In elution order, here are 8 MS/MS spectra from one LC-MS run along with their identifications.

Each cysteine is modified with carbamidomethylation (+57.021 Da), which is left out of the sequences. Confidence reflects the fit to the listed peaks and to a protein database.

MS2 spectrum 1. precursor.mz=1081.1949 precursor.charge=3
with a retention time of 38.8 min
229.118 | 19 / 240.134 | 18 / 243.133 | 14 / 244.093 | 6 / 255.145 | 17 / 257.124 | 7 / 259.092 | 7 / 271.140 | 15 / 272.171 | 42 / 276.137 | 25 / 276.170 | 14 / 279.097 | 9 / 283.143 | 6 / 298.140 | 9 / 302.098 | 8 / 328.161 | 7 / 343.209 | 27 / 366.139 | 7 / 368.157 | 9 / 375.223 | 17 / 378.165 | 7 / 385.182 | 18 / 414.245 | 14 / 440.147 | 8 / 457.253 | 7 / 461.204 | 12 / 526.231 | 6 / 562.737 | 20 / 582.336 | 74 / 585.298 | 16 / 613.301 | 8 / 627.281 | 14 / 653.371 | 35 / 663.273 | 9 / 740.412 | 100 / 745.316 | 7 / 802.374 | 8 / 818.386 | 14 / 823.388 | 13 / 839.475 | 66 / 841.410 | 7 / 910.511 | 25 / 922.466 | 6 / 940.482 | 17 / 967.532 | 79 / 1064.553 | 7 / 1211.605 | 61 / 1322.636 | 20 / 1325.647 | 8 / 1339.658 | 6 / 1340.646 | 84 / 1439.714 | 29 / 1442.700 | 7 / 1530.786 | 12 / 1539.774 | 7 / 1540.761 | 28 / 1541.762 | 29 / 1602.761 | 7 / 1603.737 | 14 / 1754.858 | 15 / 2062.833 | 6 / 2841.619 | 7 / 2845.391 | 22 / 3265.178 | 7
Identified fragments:
y8 740.41
y14 1340.65
y11 967.53
y6 582.34
y9 839.48
y13 1211.61
y2 272.17
y7 653.37
y16 isotope 1541.76
y15 1439.71
y16 1540.76
y3 343.21
y10 910.51
b2 276.14
y14-18 1322.64
internal-VE 229.12
internal-APA 240.13
internal-VNGN 385.18
b8 940.48
y2-17 255.15
y18 1754.86
internal-VNG 271.14
b5 627.28
y4 414.25
internal-YD 279.10
internal-EN[Deamidated]G 302.10
b11^2+ 613.30
b14 1602.76
y12-18 1064.55
internal-EE 259.09
b7 841.41
internal-VYD 378.17
b4 526.23
b8-18 922.47
internal-N[Deamidated]GA 244.09
Peptide candidates:
#1 M[Oxidation]KSYTITVNGNVYDVTVEEN[Deamidated]GAVSAPAAAPR (confidence 95%)
PTMs: oxidation on M1 and deamidation on N20 | Calculated mass: 3240.5609 Da | Explained intensity: 76% | From protein: Biotin-requiring enzyme (RIL182_02106, C7GDI7) | Stretches of unproven order: M1-K2, S3-Y4, I6-T7, N9-N11, V12-Y13, E19-N20, P26-A27, P30-R31

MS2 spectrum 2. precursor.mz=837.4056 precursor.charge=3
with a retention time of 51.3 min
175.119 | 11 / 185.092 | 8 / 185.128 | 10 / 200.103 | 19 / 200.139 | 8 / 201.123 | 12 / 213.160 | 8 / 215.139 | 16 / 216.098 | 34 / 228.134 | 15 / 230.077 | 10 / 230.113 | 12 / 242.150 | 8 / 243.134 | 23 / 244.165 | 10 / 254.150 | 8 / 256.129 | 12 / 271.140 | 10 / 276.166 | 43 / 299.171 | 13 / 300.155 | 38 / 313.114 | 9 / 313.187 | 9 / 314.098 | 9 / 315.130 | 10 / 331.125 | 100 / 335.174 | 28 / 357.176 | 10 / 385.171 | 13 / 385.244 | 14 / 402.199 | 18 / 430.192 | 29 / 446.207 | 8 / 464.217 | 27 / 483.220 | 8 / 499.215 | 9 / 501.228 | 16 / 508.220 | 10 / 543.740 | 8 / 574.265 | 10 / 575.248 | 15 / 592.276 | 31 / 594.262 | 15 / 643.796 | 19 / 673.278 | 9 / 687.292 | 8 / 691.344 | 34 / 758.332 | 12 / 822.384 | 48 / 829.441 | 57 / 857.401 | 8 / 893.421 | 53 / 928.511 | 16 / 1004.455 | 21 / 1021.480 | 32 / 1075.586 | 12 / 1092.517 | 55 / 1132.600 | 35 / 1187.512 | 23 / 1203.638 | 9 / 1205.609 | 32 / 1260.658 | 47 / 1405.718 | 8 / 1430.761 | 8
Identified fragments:
b3 331.13
y10 1092.52
y8 893.42
y7 822.38
y6 691.34
b2 216.10
y9 1021.48
y11 1205.61
y5 592.28
b4 430.19
y3 335.17
y4 464.22
b13-18 1187.51
y9-17 1004.46
internal-AQ 200.10
a4 402.20
b5 501.23
y5-17 575.25
internal-VQ 228.13
internal-ATVL 385.24
internal-TV 201.12
y5-18 574.27
internal-QEG 315.13
internal-LA 185.13
internal-AQA 271.14
internal-VQE 357.18
internal-ND 230.08
b3-18 313.11
b3-17 314.10
internal-LAQ 313.19
b7 673.28
y13 1405.72
internal-VL 213.16
b5-18 483.22
internal-VQ-28 200.14
y4-18 446.21
Peptide candidates:
#1 TNDVAGDGTTTATVLAQAMVQEGMK selected as M+1 (confidence 99%)
PTMs: none | Calculated mass: 2508.1836 Da | Explained intensity: 62% | Stretches of unproven order: T1-N2, G6-D7, G8-A12, T13-V14, G23-K25

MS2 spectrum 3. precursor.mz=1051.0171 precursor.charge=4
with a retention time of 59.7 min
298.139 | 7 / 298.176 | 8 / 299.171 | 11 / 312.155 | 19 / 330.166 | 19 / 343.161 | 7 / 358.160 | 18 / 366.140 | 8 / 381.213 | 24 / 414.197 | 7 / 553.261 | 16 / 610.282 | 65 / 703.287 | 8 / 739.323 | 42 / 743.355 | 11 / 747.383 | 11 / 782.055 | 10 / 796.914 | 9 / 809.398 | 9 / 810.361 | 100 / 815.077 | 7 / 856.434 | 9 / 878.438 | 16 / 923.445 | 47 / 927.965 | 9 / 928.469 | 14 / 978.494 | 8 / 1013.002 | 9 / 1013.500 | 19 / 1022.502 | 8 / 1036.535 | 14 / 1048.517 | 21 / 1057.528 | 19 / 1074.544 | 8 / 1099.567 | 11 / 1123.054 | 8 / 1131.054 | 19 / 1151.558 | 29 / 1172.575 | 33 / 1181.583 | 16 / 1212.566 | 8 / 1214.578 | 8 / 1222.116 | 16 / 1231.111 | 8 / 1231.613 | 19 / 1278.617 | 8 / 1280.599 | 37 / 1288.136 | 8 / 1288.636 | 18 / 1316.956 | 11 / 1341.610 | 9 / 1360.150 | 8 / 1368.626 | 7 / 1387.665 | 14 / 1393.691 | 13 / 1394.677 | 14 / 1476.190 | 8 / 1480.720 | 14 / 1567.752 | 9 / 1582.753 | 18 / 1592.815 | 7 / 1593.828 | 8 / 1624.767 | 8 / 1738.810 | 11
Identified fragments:
y8 810.36
y6 610.28
y9 923.45
y7 739.32
y12 1280.60
b22-18^2+ 1172.58
y11 1151.56
y3 381.21
b20-18^2+ 1048.52
b23^2+ isotope 1231.61
b3 330.17
b19-17^2+ 1013.50
b3-18 312.16
b20^2+ 1057.53
b21^2+ 1131.05
b24^2+ isotope 1288.64
internal-EVE 358.16
b22^2+ 1181.58
y5 553.26
b23-18^2+ 1222.12
b27-18^2+ 1394.68
b17^2+ isotope 928.47
y14 1480.72
y10 1036.54
y13 1393.69
b14^2+ 747.38
b7 743.36
internal-NAI 299.17
b10 1099.57
y17 1738.81
b17^2+ 927.97
b19-18^2+ 1013.00
y15 1567.75
b8 856.43
b15^2+ 796.91
b24^2+ 1288.14
b15 isotope 1593.83
b26^2+ 1360.15
y35^3+ 1214.58
b23^2+ 1231.11
y16 1624.77
b18^2+ 978.49
b15 1592.82
internal-VENA 414.20
internal-VEN 343.16
Peptide candidates:
#1 VTEVENAIKDGSLHVFDTSAFTVNGSSLEDLIAEGGDYAK selected as M+2 (confidence 90%)
#2 VTEVENAIKDGSLHVFDTSAFTVN[Deamidated]GSSLEDLIAEGGDYAK selected as M+1 (confidence 10%)
Deamidation and a 13C precursor both add about 1 Da.
PTMs: none | Calculated mass: 4198.0230 Da | Explained intensity: 82% | Stretches of unproven order: V1-E3, V4-E5, N6-A7, K9-D10, G11-H14, F16-D17, S19-A20, G36-D37, Y38-K40

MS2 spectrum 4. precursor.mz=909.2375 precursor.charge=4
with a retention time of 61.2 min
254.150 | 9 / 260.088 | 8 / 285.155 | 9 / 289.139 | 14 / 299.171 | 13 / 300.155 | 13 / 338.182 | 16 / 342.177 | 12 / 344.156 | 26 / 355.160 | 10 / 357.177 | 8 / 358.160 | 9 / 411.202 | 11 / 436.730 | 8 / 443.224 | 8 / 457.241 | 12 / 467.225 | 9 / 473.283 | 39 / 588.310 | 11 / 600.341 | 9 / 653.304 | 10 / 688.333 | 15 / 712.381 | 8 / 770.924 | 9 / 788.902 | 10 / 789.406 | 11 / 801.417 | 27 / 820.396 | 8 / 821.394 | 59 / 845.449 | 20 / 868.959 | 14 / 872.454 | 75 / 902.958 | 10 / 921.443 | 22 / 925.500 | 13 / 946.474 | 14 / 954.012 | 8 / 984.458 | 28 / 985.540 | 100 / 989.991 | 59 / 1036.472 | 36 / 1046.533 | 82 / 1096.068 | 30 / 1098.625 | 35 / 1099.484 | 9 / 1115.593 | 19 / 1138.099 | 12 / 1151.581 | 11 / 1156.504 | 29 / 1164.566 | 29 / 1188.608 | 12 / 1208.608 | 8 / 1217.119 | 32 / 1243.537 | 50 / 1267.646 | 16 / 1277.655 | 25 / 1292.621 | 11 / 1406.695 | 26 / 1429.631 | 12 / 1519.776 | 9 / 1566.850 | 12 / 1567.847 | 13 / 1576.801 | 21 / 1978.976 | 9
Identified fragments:
b9 985.54
y19^2+ 1046.53
b8 872.45
y18^2+ 989.99
y7 isotope 821.39
y4 473.28
y9 1036.47
b10 1098.63
y23^2+ 1217.12
y20^2+ 1096.07
y10 1164.57
b7 801.42
y12 1406.70
internal-TGGQ 344.16
y11 1277.66
y8 921.44
y14 1576.80
y15^2+ 845.45
y24^2+ 1267.65
b6 688.33
y17^2+ 946.47
internal-QLG 299.17
internal-DIA 300.16
y22^2+ 1188.61
internal-GGQV 342.18
y14^2+ isotope 789.41
y21-17^2+ 1151.58
y5 588.31
y16^2+ 902.96
y14^2+ 788.90
b15^2+ 770.92
b11^2+ 600.34
y13 1519.78
internal-LED 358.16
internal-GQV 285.16
y18 1978.98
internal-DQL 357.18
y7 820.40
b14-18^2+ 712.38
y23-17^2+ 1208.61
b8^2+ 436.73
Peptide candidates:
#1 KAMLEDIAILTGGQVISSDLGLELKDTTMDQLGR selected as M+2 (confidence 99%)
PTMs: none | Calculated mass: 3630.8848 Da | Explained intensity: 75% | Stretches of unproven order: K1-D6, G13-Q14, T28-M29, Q31-R34

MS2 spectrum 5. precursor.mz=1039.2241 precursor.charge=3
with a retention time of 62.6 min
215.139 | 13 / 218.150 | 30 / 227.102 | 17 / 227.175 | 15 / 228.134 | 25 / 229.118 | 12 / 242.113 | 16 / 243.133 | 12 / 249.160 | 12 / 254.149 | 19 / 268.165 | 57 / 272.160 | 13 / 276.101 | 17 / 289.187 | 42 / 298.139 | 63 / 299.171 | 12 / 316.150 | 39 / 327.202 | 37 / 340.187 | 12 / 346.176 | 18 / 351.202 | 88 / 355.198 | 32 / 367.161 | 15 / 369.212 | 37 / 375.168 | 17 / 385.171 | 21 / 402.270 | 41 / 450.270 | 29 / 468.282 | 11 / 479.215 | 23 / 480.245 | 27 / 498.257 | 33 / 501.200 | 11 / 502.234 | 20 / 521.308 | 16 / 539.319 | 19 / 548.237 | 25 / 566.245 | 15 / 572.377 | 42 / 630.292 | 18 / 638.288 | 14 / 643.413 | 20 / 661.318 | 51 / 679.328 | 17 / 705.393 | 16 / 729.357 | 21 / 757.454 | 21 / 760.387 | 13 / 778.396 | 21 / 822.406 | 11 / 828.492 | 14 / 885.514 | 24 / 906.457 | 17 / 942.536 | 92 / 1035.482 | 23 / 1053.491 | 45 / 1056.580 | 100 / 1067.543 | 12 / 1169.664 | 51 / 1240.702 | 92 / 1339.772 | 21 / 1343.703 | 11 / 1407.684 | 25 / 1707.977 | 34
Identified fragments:
y12 1056.58
y11 942.54
y14 1240.70
b3-18 298.14
internal-GIP 268.17
b6-18 661.32
y13 1169.66
b9 1053.49
y6 572.38
y3 289.19
y4 402.27
b3 316.15
internal-PVAT 369.21
y19 1707.98
internal-PSGI 355.20
y2 218.15
b13 1407.68
b5-18 548.24
internal-VQ 228.13
y10 885.51
b9-18 1035.48
b4 479.22
y8 757.45
b7 778.40
y15 1339.77
y7 643.41
internal-PVATVA 539.32
b6 679.33
internal-VQM[Oxidation] 375.17
internal-QM[Oxidation] 276.10
b8 906.46
internal-PSG 242.11
internal-LL 227.18
b5 566.25
y9 828.49
b7-18 760.39
y3-17 272.16
internal-AIN 299.17
internal-PVATV 468.28
Peptide candidates:
#1 DSLYSIVQM[Oxidation]PSGIPVATVAINGGANAGLLAAK selected as M+1 (confidence 99%)
PTMs: oxidation on M9 | Calculated mass: 3113.6431 Da | Explained intensity: 71% | From protein: N5-carboxyaminoimidazole ribonucleotide mutase (purE, C7G6K0) | Stretches of unproven order: D1-L3, P10-I13, P14-T17, G27-L28, A31-K32

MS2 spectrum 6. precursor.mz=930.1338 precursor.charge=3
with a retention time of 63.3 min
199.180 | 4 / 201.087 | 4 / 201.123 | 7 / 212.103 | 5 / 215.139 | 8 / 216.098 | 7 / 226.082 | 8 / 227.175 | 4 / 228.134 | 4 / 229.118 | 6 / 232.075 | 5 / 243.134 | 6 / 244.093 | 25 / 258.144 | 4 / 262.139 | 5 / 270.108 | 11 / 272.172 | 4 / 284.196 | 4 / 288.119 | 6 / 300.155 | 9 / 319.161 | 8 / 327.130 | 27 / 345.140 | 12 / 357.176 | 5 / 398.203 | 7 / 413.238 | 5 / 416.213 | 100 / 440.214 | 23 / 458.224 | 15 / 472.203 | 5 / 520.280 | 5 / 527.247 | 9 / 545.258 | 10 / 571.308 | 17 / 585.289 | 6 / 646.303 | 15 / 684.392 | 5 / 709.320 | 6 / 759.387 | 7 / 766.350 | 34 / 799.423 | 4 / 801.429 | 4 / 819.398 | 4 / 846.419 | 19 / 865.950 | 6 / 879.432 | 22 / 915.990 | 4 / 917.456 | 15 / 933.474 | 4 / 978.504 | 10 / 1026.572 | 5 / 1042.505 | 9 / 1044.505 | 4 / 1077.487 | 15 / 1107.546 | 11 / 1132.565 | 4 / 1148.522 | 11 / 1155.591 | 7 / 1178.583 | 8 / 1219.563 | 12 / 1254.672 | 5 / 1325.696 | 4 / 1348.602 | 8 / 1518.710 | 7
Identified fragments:
y4 416.21
b3-18 327.13
b2 244.09
b4-18 440.21
y8 846.42
b5 571.31
y6 646.30
b4 458.22
y10 1077.49
y9 917.46
b3 345.14
y12 1219.56
y11 1148.52
internal-PGD 270.11
y5 545.26
y5-18 527.25
b10 1042.51
internal-EGI 300.16
y13 1348.60
y3 319.16
internal-TL 215.14
b2-18 226.08
y7 759.39
y4-18 398.20
y15 1518.71
internal-SL 201.12
a2 216.10
b11 1155.59
internal-LD 229.12
internal-LE 243.13
y2 262.14
internal-AC 232.08
internal-EGIL 413.24
internal-GEGI 357.18
b6 684.39
internal-EA 201.09
internal-LI 227.18
internal-LI-28 199.18
internal-GIL 284.20
b13 1325.70
b7 799.42
Peptide candidates:
#1 NETLILDGEGILGLEAACASLTEPGDK selected as M+2 (confidence 99%)
PTMs: only the fixed ones | Calculated mass: 2785.3692 Da | Explained intensity: 75% | Stretches of unproven order: N1-E2, G8-G10, D26-K27

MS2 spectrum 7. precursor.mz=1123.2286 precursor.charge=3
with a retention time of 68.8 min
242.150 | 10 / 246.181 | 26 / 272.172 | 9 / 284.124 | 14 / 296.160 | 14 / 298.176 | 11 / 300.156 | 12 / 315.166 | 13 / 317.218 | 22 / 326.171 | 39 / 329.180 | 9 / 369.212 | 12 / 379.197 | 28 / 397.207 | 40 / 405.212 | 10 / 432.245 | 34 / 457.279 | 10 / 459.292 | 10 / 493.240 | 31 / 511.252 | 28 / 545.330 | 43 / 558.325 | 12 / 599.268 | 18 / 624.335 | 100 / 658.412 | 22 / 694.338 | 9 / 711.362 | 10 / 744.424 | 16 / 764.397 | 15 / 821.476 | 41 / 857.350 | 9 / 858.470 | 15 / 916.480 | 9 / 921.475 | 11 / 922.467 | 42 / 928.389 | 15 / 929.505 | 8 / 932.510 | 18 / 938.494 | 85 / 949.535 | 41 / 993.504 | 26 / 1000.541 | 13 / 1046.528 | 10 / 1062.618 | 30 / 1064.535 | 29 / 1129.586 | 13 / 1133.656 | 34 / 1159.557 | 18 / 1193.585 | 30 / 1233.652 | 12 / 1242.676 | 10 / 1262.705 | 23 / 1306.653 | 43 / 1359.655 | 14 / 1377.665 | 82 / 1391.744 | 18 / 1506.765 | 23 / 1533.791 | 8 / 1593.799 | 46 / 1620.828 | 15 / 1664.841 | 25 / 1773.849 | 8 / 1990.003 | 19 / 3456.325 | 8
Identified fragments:
b15 1377.67
y14 1593.80
y5 545.33
y7 821.48
y8 949.54
internal-APDL 397.21
internal-PDL 326.17
y4 432.25
y10 1133.66
y9 1062.62
y2 246.18
y15 1664.84
y13 1506.77
y11 1262.71
y6 658.41
y3 317.22
y18 1990.00
y12 1391.74
y8-17 932.51
internal-PDLASD 599.27
b13 1159.56
b8 744.42
b15-18 1359.66
internal-APD 284.12
b6 558.33
b4-17 369.21
internal-DLA 300.16
internal-IQ 242.15
internal-IQY 405.21
b5 457.28
b10 916.48
b19 1773.85
Peptide candidates:
#1 SKGLATSVGDEGGFAPDLASDEEAIQYILDAVK selected as M+1 (confidence 99%)
PTMs: none | Calculated mass: 3365.6515 Da | Explained intensity: 53% | Stretches of unproven order: S1-A5, S7-V8, G9-D10, E11-G13, F14-A15, P16-L18, V32-K33

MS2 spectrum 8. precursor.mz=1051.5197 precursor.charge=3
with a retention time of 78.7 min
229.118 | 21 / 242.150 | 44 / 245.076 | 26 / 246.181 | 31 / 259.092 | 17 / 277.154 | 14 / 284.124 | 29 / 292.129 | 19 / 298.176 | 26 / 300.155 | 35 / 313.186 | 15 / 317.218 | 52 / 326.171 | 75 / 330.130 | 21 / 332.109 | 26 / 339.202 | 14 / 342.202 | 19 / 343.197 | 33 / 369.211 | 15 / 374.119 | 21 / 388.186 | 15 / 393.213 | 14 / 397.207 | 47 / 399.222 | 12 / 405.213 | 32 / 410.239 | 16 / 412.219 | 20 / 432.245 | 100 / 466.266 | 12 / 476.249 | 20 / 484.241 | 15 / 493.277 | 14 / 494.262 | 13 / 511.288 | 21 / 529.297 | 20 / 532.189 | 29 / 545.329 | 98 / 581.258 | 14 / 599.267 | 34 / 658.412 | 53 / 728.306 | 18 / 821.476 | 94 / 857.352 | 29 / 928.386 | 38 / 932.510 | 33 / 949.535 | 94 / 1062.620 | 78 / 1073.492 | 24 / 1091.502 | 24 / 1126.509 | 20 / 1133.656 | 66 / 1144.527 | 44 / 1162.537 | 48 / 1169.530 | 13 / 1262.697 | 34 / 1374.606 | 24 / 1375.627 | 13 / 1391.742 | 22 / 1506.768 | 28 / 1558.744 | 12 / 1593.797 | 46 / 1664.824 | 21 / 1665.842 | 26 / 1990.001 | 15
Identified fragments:
y4 432.25
y5 545.33
y8 949.54
y7 821.48
y9 1062.62
internal-PDL 326.17
y10 1133.66
y6 658.41
y3 317.22
b13 1162.54
internal-APDL 397.21
y14 1593.80
b13-18 1144.53
b3 242.15
internal-DLA 300.16
y11 1262.70
internal-PDLASD 599.27
y8-17 932.51
b4 343.20
internal-IQY 405.21
y2 246.18
internal-APD 284.12
y13 1506.77
internal-DE 245.08
internal-SDE 332.11
b12-18 1073.49
b15 1374.61
b12 1091.50
y12 1391.74
b6-18 511.29
internal-DEE 374.12
internal-DL 229.12
internal-EEA 330.13
y15 1664.82
internal-AIQY 476.25
b5-18 412.22
b6 529.30
internal-QY 292.13
internal-ILD 342.20
internal-EE 259.09
internal-PDLAS 484.24
internal-AIQ 313.19
y18 1990.00
internal-YI 277.15
y8-18^2+ 466.27
internal-LDAV 399.22
b17 1558.74
Peptide candidates:
#1 GLATSVGDEGGFAPDLASDEEAIQYILDAVK selected as M+1 (confidence 99%)
PTMs: none | Calculated mass: 3150.5245 Da | Explained intensity: 84% | Stretches of unproven order: G1-A3, S5-V6, G7-F12, P14-D15, V30-K31

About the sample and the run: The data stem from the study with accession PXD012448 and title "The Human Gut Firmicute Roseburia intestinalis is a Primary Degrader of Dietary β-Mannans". Origin (species): Roseburia intestinalis L1-82. The sample: strain: L1-82; genome: PRJNA30005; medium: YCFA with 0.5% glucose; time: mid-exponential phase. Proteolysis: trypsin. Instrument: Q Exactive; fragmentation: HCD.